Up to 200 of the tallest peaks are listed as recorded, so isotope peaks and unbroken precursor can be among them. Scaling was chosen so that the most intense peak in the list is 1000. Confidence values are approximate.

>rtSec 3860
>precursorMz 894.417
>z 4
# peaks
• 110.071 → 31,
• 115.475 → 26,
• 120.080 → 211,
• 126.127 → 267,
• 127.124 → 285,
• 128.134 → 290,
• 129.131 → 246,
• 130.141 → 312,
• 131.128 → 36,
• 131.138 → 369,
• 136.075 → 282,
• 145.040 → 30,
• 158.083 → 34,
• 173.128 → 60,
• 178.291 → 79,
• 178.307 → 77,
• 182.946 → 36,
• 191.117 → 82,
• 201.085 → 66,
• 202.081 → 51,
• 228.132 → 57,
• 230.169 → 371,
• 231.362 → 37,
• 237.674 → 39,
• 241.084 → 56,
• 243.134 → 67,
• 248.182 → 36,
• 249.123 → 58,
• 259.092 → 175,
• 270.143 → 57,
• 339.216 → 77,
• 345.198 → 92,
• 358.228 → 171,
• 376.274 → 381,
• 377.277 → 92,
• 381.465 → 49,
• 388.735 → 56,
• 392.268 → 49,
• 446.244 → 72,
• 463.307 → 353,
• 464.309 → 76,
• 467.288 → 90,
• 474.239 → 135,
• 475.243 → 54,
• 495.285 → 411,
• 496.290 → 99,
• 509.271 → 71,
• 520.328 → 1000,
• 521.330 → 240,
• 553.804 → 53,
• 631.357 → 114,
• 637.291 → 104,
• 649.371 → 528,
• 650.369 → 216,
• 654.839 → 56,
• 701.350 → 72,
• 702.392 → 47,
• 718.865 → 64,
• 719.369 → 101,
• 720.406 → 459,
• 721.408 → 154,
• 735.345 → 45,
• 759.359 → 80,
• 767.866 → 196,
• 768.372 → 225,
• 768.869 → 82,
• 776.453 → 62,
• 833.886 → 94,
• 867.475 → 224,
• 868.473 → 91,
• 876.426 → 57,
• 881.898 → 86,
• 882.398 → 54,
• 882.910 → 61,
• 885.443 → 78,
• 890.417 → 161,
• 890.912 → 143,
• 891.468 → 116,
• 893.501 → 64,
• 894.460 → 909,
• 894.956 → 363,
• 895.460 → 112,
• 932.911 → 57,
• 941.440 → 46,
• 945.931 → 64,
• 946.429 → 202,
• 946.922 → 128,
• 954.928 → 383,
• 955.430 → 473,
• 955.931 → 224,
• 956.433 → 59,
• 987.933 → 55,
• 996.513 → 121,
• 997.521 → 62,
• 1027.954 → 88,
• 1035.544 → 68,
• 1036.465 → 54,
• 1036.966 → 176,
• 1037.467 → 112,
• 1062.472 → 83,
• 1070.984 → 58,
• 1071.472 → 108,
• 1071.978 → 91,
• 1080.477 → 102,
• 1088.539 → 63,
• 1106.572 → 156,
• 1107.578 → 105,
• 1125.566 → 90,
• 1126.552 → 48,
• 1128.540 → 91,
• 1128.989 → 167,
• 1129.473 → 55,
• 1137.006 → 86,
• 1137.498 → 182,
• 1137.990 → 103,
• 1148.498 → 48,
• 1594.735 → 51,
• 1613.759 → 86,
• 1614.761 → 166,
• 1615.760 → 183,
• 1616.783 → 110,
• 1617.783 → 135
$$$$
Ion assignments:
* 376.274 = y1 +K[TMT6plex]
* 463.307 = y2 +S
* 520.328 = y3 +G
* 649.371 = y4 +E
* 720.406 = y5 +A
* 867.475 = y6 +F
* 996.513 = y7 +E
* 1125.566 = y8 +E
* 358.228 = b1 +[TMT6plex]-Q
* 495.285 = b2 +H
* 776.453 = b5 +PLA
* 388.735 = b5²⁺
* 446.244 = b6²⁺ +D
* 1035.544 = b8 +GS
* 1106.572 = b9 +A
* 553.804 = b9²⁺
* 631.357 = y4-H2O
* 702.392 = y5-H2O
* 509.271 = b8-H2O²⁺
* 467.288 = a2
* 201.085 = int AE
* 202.081 = int SN
* 228.132 = int NI
* 243.134 = int IE
* 259.092 = int EE
* 110.071 = H immonium
* 120.080 = F immonium
* 136.075 = Y immonium
* 230.169 = whole tag
* 126.127 = tag reporter
* 127.124 = tag reporter
* 128.134 = tag reporter
* 129.131 = tag reporter
* 130.141 = tag reporter
* 131.138 = tag reporter
* 377.277 = y1 iso1
* 464.309 = y2 iso1
* 496.290 = b2 iso1
* 521.330 = y3 iso1
* 650.369 = y4 iso1
* 721.408 = y5 iso1
* 868.473 = y6 iso1
* 997.521 = y7 iso1
* 1107.578 = b9 iso1
Candidate peptides: {"[TMT6plex]-QHPLADGSATM[Oxidation]EDMNEYSNIEEFAEGSK[TMT6plex]": "55%", "[TMT6plex]-QHPLADGSATMEDM[Oxidation]NEYSNIEEFAEGSK[TMT6plex]": "45%"}
Organism: Mus musculus; Observed mass: 3573.639 Da

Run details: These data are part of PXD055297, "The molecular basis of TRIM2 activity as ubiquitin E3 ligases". Species in the dataset: Homo sapiens and Mus musculus. Protease used: trypsin. Fragmentation used: HCD.